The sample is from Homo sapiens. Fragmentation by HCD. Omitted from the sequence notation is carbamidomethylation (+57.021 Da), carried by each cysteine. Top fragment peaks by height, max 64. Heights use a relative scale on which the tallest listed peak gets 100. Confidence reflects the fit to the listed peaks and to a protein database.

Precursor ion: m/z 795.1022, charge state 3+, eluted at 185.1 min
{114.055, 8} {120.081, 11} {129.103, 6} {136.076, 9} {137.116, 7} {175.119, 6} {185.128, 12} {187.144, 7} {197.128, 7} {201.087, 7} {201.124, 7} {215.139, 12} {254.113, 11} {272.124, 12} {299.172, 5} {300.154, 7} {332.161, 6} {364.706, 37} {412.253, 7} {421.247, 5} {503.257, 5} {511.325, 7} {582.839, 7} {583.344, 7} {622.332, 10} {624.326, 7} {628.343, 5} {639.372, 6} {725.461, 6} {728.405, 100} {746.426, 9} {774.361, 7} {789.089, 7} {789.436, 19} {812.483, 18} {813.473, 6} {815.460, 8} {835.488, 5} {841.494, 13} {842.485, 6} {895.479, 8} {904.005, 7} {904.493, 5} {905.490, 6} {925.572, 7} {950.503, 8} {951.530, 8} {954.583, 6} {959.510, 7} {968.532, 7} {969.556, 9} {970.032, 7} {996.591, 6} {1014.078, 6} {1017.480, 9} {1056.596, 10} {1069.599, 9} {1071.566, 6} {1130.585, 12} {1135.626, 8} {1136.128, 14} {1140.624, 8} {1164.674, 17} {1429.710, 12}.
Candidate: [Acetyl]-ASASSTNLKDILADLIPKEQAR
Conf.: confident
Close rivals: -
Modified residues: acetylation on the N-terminus
Precursor mass error: +3.9 ppm
Bonds covered: 14 of 21
Protein: Citrate synthase, mitochondrial (CS, O75390)
Position in protein: 26-47
Protein's organism: Homo sapiens
Observed mass: 2382.285 Da
Residues whose order the peaks leave open: T6-L8, K9-D10, P17-K18, E19-A21
Peak annotations:
{114.055, 8}(b(1)+) {120.081, 11}(unknown) {129.103, 6}(unknown) {136.076, 9}(unknown) {137.116, 7}(unknown) {175.119, 6}(y(1)+) {185.128, 12}(internal LA) {187.144, 7}(unknown) {197.128, 7}(unknown) {201.087, 7}(b(2)+) {201.124, 7}(unknown) {215.139, 12}(unknown) {254.113, 11}(b(3)-H2O+) {272.124, 12}(b(3)+) {299.172, 5}(unknown) {300.154, 7}(internal LAD) {332.161, 6}(unknown) {364.706, 37}(y(6)++) {412.253, 7}(unknown) {421.247, 5}(y(7)++) {503.257, 5}(y(4)+) {511.325, 7}(unknown) {582.839, 7}(unknown) {583.344, 7}(unknown) {622.332, 10}(b(12)++) {624.326, 7}(unknown) {628.343, 5}(unknown) {639.372, 6}(unknown) {725.461, 6}(unknown) {728.405, 100}(y(6)+) {746.426, 9}(unknown) {774.361, 7}(b(8)+) {789.089, 7}(precursor-H2O+++) {789.436, 19}(precursor-NH3+++) {812.483, 18}(unknown) {813.473, 6}(unknown) {815.460, 8}(unknown) {835.488, 5}(unknown) {841.494, 13}(y(7)+) {842.485, 6}(unknown) {895.479, 8}(unknown) {904.005, 7}(unknown) {904.493, 5}(unknown) {905.490, 6}(unknown) {925.572, 7}(unknown) {950.503, 8}(unknown) {951.530, 8}(unknown) {954.583, 6}(y(8)+) {959.510, 7}(unknown) {968.532, 7}(unknown) {969.556, 9}(y(17)++) {970.032, 7}(unknown) {996.591, 6}(unknown) {1014.078, 6}(unknown) {1017.480, 9}(b(10)+) {1056.596, 10}(y(19)++) {1069.599, 9}(y(9)+) {1071.566, 6}(unknown) {1130.585, 12}(b(11)+) {1135.626, 8}(y(21)++) {1136.128, 14}(y(21)++ isotope) {1140.624, 8}(y(10)+) {1164.674, 17}(unknown) {1429.710, 12}(b(14)+).